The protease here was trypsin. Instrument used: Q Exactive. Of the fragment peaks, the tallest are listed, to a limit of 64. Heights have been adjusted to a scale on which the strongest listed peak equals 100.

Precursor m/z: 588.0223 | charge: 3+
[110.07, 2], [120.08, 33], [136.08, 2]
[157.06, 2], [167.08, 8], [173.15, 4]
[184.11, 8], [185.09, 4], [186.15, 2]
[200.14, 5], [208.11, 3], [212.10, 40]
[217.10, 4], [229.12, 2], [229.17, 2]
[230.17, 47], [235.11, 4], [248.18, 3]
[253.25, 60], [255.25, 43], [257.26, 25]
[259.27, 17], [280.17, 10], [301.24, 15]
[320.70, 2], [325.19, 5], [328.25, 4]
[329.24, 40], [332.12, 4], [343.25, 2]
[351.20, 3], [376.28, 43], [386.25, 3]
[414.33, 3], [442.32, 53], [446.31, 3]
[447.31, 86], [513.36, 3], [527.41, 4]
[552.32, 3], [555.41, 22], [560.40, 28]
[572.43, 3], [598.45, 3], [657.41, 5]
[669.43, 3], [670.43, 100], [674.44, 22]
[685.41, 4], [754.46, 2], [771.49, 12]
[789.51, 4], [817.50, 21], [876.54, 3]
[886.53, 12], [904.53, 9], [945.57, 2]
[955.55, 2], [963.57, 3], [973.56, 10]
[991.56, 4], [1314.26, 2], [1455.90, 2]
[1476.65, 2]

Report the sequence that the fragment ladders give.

Precursor m/z 588.0223, charge 3+, neutral mass 1761.045 Da.

y ions: C-terminus first, starting mass water plus a proton (19.018):
y1 376.28: +357.26 = K(+229.16)
y2 447.31: +71.03 = A
y3 560.40: +113.09 = L/I
y4 674.44: +114.04 = N
y5 771.49: +97.05 = P
From the last y ion to the intact peptide (MH+): 990.56 = residues left unassigned

b series, read from the N-terminus, starting from a proton (1.007):
b1 329.24: +328.23 = V with the terminal +229.16
b2 442.32: +113.08 = L/I
b3 555.41: +113.09 = L/I
b4 670.43: +115.02 = D
b5 817.50: +147.07 = F
b6 904.53: +87.03 = S
b7 991.56: +87.03 = S

Answer: the peptide is [TMT6plex]-VLIDFSSPNIAK[TMT6plex], with calculated mass 1761.044 Da. The steps do not tell L from I, so the letters chosen there are not shown by the ladders.

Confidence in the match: very high
Fragment matches: 120.08 (imm(F)) | 167.08 (internal SP-H2O) | 184.11 (internal PN-CO) | 185.09 (internal SP) | 212.10 (internal PN) | 217.10 (internal FS-H2O) | 229.12 (internal ID) | 230.17 (tag ion) | 235.11 (internal FS) | 301.24 (a1) | 325.19 (internal PNI) | 329.24 (b1) | 376.28 (y1) | 386.25 (y5(2+)) | 414.33 (a2) | 442.32 (b2) | 447.31 (y2) | 527.41 (a3) | 555.41 (b3) | 560.40 (y3) | 657.41 (y4-NH3) | 670.43 (b4) | 674.44 (y4) | 754.46 (y5-NH3) | 771.49 (y5) | 789.51 (a5) | 817.50 (b5) | 876.54 (a6) | 886.53 (b6-H2O) | 904.53 (b6) | 963.57 (a7) | 973.56 (b7-H2O) | 991.56 (b7)